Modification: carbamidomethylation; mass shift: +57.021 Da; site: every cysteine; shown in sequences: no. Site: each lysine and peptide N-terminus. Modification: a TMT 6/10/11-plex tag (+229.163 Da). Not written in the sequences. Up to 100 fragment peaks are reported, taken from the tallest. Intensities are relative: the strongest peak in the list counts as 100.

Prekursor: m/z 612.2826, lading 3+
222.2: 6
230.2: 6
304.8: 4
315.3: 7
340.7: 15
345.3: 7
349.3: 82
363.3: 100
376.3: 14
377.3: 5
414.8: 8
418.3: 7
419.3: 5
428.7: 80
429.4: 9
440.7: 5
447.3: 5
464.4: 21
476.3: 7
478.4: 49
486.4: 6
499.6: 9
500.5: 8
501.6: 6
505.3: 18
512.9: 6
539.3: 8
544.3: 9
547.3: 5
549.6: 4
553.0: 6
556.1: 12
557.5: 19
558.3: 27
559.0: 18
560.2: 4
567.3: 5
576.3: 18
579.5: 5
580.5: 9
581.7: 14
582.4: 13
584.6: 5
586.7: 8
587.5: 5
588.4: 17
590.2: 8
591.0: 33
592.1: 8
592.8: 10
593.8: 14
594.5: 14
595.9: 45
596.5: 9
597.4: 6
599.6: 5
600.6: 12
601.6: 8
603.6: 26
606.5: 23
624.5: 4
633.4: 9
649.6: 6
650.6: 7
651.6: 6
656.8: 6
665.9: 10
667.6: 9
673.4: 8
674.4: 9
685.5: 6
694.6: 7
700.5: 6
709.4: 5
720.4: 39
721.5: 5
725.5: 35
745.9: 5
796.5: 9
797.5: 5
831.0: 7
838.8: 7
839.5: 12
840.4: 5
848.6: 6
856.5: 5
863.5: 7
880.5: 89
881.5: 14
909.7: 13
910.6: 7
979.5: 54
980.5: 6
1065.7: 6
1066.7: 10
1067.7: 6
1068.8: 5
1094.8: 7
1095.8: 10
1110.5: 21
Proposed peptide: DGWHMVCSQSWGR
Confidence in the match: 99%
Other contenders: n/a
Mods: only the fixed ones
Chemical formula: C76[13C]4H116N23[15N]O22S2
Theoretical neutral mass: 1833.8242 Da
Share of listed intensity explained: 46%
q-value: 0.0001
Source protein: T-cell surface glycoprotein CD5 (CD5, P06127)
Residues: 54-66
Organism: Homo sapiens
Ions assigned:
  345.3 b1
  363.3 b4²⁺
  418.3 y3
  428.7 b5²⁺
  478.4 b6²⁺
  505.3 y4
  556.1 y9²⁺
  558.3 b7²⁺
  588.4 b3
  592.8 b8-H2O²⁺
  606.5 prec-H2O³⁺
  624.5 y10²⁺
  633.4 y5
  665.9 b9²⁺
  720.4 y6
  721.5 y6 M+1
  725.5 b4
  745.9 y12²⁺
  831.0 b12²⁺
  856.5 b5
  880.5 y7
  881.5 y7 M+1
  979.5 y8
  980.5 y8 M+1
  1110.5 y9

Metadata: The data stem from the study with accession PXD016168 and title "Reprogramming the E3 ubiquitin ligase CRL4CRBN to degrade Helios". The sample was sourced from Homo sapiens. Sample details: run type: fraction series; strain: Jurkat; material: cells; health: T-cell acute lymphoblastic leukemia cell line; time: 4 hours; tmt channels: vehicle (DMSO) x3, ALV1 1 µM, ALV2 1 µM; fraction: 19. The digest was prepared with trypsin. MS/MS on Orbitrap Fusion Lumos, fragmentation by CID. Low-resolution MS/MS; allow 0.5 m/z on fragment masses.